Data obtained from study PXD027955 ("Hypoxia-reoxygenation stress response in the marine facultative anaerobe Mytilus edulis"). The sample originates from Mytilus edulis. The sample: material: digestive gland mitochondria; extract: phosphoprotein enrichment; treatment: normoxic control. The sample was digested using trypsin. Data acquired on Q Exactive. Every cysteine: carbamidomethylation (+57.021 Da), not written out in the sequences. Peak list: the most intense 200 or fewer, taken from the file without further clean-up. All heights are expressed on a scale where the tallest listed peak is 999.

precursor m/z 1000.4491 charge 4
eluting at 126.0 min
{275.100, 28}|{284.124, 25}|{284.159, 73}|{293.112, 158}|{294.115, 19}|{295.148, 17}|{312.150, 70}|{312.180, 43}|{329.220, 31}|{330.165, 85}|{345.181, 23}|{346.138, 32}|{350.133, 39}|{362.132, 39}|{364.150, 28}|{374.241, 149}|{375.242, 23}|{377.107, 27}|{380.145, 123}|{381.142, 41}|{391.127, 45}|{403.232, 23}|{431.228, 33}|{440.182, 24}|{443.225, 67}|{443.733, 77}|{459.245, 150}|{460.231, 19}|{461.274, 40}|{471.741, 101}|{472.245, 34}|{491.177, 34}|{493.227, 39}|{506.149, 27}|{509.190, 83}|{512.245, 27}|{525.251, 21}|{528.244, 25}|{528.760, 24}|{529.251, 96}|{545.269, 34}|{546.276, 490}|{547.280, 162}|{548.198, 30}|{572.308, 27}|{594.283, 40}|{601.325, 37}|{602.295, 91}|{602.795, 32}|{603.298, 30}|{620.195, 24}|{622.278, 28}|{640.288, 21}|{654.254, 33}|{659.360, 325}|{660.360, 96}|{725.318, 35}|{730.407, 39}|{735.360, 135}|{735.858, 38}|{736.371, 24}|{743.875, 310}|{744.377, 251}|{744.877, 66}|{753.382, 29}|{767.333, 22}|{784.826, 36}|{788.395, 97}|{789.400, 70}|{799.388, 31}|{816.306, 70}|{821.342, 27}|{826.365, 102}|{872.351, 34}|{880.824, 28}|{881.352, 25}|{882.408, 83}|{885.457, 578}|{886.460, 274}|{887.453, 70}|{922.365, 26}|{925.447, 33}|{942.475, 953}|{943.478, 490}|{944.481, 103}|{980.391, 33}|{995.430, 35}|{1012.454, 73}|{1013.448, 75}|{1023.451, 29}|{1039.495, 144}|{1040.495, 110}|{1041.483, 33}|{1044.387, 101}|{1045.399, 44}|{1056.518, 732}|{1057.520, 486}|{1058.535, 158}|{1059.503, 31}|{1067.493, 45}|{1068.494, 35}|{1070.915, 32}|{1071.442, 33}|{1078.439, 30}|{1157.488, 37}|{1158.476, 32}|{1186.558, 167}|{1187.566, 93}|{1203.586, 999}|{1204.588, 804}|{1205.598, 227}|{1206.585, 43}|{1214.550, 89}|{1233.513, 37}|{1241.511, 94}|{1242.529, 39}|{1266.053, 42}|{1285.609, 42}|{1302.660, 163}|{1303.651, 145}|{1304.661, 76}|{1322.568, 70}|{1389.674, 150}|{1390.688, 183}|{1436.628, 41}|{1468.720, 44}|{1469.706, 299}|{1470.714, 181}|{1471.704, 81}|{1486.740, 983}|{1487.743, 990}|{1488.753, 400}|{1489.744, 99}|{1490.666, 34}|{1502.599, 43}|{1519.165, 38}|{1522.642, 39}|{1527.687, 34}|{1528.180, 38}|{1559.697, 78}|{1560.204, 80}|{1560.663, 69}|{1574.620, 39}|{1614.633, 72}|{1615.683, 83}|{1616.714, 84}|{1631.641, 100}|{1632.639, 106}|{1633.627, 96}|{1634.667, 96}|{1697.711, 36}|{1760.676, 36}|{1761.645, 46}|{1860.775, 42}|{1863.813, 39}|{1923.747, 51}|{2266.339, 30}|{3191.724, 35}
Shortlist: {"FLLSEYEGSTNDLHTWNDM[+15.9949]NEPSVFNGPEISFHR": 0.98}
Theoretical neutral mass: 3997.7853 Da; From protein: Glucosidase II subunit alpha (MEDL_10364, A0A8S3QER1); Residues: 496-529; Precursor neutral mass: 3997.767 Da; Order not fixed by the main ion series: F1-L3, E5-Y6, G8-T10, N11-E21, H33-R34
Identified fragments:
275.100,internal EY-H2O
284.124,internal GPE
284.159,internal PSV
293.112,internal EY
294.115,internal EY isotope
295.148,y2-NH3
312.180,y2
330.165,internal LSE
350.133,internal YEG
362.132,internal SEY-H2O
374.241,b3
375.242,b3 isotope
380.145,internal SEY
391.127,internal M[+15.9949]NE
431.228,internal PSVF
443.225,y7^2+
459.245,y3
461.274,b4
471.741,y8^2+
472.245,y8^2+ isotope
493.227,internal LSEY
506.149,internal DM[+15.9949]NE
509.190,internal SEYE
528.760,y9^2+
529.251,y4-NH3
545.269,internal PSVFN
546.276,y4
547.280,y4 isotope
572.308,b5-H2O
602.295,y10^2+
602.795,y10^2+ isotope
603.298,y10^2+ 2nd isotope
659.360,y5
660.360,y5 isotope
735.360,b6-H2O
743.875,y13^2+
744.377,y13^2+ isotope
744.877,y13^2+ 2nd isotope
753.382,b6
788.395,y6
789.400,y6 isotope
799.388,y14-H2O^2+
882.408,b7
885.457,y7
886.460,y7 isotope
925.447,y8-NH3
942.475,y8
943.478,y8 isotope
944.481,y8 2nd isotope
995.430,b17-H2O^2+
1039.495,y9-NH3
1040.495,y9-NH3 isotope
1056.518,y9
1057.520,y9 isotope
1186.558,y10-NH3
1187.566,y10-NH3 isotope
1203.586,y10
1204.588,y10 isotope
1205.598,y10 2nd isotope
1285.609,y11-NH3
1302.660,y11
1303.651,y11 isotope
1304.661,y11 2nd isotope
1389.674,y12
1390.688,y12 isotope
1436.628,y24^2+
1468.720,y13-H2O
1469.706,y13-NH3
1470.714,y13-NH3 isotope
1486.740,y13
1487.743,y13 isotope
1488.753,y13 2nd isotope
1489.744,y13 3rd isotope